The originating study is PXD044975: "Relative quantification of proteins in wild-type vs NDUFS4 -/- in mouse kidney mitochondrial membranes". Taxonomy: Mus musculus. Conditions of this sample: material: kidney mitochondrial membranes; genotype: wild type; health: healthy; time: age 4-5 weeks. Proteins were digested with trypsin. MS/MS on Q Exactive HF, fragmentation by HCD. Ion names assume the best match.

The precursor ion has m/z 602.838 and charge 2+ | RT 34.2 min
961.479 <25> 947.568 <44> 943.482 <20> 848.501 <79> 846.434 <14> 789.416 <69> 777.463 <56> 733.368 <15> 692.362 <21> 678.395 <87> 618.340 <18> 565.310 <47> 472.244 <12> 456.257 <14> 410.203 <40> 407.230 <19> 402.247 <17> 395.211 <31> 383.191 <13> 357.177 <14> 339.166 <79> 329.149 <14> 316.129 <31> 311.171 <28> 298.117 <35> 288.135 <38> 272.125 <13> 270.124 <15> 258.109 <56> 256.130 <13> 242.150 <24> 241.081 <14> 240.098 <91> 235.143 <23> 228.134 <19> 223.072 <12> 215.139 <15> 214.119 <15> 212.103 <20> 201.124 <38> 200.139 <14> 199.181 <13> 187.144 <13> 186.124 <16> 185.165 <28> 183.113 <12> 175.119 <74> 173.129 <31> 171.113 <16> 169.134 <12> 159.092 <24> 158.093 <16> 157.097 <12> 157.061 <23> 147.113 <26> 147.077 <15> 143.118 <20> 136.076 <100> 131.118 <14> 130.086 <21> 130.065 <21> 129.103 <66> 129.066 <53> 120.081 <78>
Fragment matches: 129.07 (AG internal) | 129.10 (GV-28 internal) | 136.08 (imm. Y) | 143.12 (VA-28 internal) | 157.10 (GV internal) | 158.09 (y(1)-17) | 171.11 (VA internal) | 175.12 (y(1)) | 200.14 (QV-28 internal) | 228.13 (QV internal) | 240.10 (b(2)-18) | 241.08 (b(2)-17) | 258.11 (b(2)) | 339.17 (b(3)-18) | 357.18 (b(3)) | 402.25 (y(4)) | 410.20 (b(4)-18) | 565.31 (y(5)) | 678.40 (y(6)) | 777.46 (y(7)) | 848.50 (y(8)) | 947.57 (y(9))
Proposed peptide: EQVAVIYAGVR
Estimated confidence: near certain
Mods: none; Backbone bonds with an ion: 7 of 10; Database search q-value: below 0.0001; Source protein: ATP synthase F(1) complex subunit alpha, mitochondrial (Atp5f1a, Q03265); Organism: Mus musculus; Specificity: one end was not made by the enzyme; Order not shown by the fragments: E1-Q2, A8-V10